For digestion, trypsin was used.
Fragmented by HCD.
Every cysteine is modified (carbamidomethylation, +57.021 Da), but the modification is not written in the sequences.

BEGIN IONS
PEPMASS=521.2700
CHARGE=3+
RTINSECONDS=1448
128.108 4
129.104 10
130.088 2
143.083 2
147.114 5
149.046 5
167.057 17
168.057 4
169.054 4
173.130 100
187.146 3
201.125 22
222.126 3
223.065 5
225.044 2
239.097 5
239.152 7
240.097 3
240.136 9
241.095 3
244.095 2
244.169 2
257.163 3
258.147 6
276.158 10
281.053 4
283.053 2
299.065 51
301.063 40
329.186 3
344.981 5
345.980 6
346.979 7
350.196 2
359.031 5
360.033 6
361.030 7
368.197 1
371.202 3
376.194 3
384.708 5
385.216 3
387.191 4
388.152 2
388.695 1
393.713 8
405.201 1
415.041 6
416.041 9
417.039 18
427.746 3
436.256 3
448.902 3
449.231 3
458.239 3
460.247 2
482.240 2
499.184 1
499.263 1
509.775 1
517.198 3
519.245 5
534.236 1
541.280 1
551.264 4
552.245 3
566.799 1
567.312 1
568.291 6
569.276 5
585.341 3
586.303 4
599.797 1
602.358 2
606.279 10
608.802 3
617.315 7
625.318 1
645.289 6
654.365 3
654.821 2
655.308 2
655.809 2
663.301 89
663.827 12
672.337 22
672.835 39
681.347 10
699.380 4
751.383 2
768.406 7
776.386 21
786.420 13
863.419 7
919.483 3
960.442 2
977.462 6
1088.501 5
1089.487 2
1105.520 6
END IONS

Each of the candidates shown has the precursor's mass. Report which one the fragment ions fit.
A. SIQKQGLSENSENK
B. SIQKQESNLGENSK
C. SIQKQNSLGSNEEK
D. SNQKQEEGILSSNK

SIQKQNSLGSNEEK, choice C.

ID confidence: 99%
Peak identities: y1 = 147.11; y2 = 276.16; y3 = 405.20; y4 = 519.25; y5 = 606.28; y6 = 663.30; y7 = 776.39; y7++ = 388.70; y8 = 863.42; y9 = 977.46; y10 = 1105.52; y11++ = 617.32; y12++ = 681.35; b2 = 201.13; b3 = 329.19; b5 = 585.34; b6 = 699.38; b6++ = 350.20; b7 = 786.42; b7++ = 393.71; y1-H2O = 129.10; y1-NH3 = 130.09; y2-H2O = 258.15; y3-H2O = 387.19; y6-H2O = 645.29; y9-NH3 = 960.44; y10-NH3 = 1088.50; y11-NH3++ = 608.80; y12-H2O++ = 672.34; y12-NH3++ = 672.84; b7-H2O = 768.41; b7-H2O++ = 384.71; a2 = 173.13; int NE = 244.10; int QK = 257.16; int GSNE = 388.15; int KQNS = 458.24; int QKQN = 499.26